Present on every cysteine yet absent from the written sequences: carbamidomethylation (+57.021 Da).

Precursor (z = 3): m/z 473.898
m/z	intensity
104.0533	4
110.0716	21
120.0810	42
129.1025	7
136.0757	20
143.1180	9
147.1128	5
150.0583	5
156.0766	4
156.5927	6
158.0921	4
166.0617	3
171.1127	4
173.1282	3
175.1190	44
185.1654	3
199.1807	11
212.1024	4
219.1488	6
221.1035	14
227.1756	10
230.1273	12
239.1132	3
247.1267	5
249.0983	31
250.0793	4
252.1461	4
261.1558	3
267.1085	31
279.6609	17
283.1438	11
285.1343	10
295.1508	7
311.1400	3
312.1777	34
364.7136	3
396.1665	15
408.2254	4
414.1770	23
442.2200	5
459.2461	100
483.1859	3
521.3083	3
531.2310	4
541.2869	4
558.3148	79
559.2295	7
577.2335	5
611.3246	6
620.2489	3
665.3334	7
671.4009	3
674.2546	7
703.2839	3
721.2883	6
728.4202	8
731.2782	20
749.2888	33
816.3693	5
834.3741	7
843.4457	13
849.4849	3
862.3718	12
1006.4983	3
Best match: EHFYDGIVFHR - 99%
Mods: none; Chemical formula: C67H90N18O17; Share of listed intensity explained: 81%; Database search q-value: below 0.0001; Neutral mass: 1418.672 Da; Residues whose order the peaks leave open: E1-H2
Ions assigned: Imm-H at 110.07 | Imm-F at 120.08 | Imm-Y at 136.08 | internal GI-CO at 143.12 | y_2²⁺ at 156.59 | y_1-NH3 at 158.09 | internal GI at 171.11 | y_1 at 175.12 | y_3²⁺ at 230.13 | a_2 at 239.11 | b_2-H2O at 249.10 | b_2 at 267.11 | y_4²⁺ at 279.66 | internal FY-CO at 283.14 | internal HF at 285.13 | y_2-NH3 at 295.15 | internal FY at 311.14 | y_2 at 312.18 | y_6²⁺ at 364.71 | b_3-H2O at 396.17 | b_3 at 414.18 | y_3-NH3 at 442.22 | y_3 at 459.25 | internal FYDG at 483.19 | y_4-NH3 at 541.29 | y_4 at 558.31 | b_4-H2O at 559.23 | y_5 at 671.40 | b_5-H2O at 674.25 | y_6 at 728.42 | b_6-H2O at 731.28 | b_6 at 749.29 | a_7 at 834.37 | y_7 at 843.45 | b_7 at 862.37

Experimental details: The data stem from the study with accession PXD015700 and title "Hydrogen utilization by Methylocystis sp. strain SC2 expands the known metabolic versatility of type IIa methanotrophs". Sample species: Methylocystis hydrogenophila. The sample: strain: SC2; material: cells. Digestion protease: trypsin. MS instrument: Q Exactive.